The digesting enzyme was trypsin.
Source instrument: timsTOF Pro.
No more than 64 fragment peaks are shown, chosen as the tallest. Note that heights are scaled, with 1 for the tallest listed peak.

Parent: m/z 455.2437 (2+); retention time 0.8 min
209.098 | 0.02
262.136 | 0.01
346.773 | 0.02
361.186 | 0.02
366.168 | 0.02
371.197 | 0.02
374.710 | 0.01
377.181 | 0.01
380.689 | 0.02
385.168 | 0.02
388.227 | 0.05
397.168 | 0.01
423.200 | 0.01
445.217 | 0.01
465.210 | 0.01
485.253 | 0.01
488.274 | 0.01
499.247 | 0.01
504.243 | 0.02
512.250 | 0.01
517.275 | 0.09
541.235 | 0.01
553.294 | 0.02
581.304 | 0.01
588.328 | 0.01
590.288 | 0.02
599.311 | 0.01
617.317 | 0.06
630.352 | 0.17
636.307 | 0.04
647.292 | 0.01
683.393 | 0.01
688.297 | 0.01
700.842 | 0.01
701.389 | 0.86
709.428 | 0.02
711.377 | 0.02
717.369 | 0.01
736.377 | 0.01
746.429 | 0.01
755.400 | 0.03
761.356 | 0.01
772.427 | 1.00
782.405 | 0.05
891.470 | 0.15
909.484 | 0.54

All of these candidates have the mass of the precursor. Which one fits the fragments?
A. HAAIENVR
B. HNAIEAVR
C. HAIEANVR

A fits best.

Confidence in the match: 99%
Peak identities:
ion	m/z
y3-NH3	371.197
y3	388.227
y4	517.275
y5	630.352
b6	636.307
y6	701.389
b7-H2O	717.369
y7-NH3	755.400
y7	772.427
parent	909.484